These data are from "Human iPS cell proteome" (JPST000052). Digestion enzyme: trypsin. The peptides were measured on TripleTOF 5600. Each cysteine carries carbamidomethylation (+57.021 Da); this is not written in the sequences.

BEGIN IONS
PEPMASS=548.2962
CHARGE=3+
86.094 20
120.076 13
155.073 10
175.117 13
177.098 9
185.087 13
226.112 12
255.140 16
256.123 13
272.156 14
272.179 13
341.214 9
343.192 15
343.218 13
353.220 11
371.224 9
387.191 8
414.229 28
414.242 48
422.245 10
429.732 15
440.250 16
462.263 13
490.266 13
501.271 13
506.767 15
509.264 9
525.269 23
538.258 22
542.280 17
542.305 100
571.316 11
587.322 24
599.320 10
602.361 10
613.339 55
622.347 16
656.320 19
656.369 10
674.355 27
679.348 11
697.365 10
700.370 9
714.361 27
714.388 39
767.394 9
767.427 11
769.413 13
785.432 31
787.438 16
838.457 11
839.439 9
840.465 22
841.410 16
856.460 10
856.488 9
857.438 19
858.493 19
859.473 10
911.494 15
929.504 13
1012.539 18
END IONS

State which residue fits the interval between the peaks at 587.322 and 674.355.
The residue matching the gap of 87.033 is serine (S), residue mass 87.032.

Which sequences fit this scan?
SPALAFSLAATAQAAPR, 0.99

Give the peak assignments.
542.305: y5, 613.339: y6, 414.242: y4, 714.388: y7, 785.432: y8, 674.355: b7, 587.322: b6, 525.269: y5-NH3, 840.465: b9-H2O, 86.094: imm. L/I, 1012.539: b11-H2O, 787.438: b8, 440.250: b5, 255.140: y2-NH3, 911.494: b10-H2O, 175.117: y1, 769.413: b8-H2O, 929.504: b10, 838.457: y9-H2O, 767.427: y8-H2O, 353.220: internal PALA, 422.245: b5-H2O, 856.460: y9, 697.365: y7-NH3, 839.439: y9-NH3

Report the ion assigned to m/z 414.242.
The ion y4 accounts for m/z 414.242: the last 4 residues (AAPR), charge 1+.

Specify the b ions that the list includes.
b5, b6, b7, b8 and b10.

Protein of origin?
KH domain-containing RNA-binding protein QKI (QKI, Q96PU8), residues 211 to 227.

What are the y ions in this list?
y1, y4, y5, y6, y7, y8 and y9.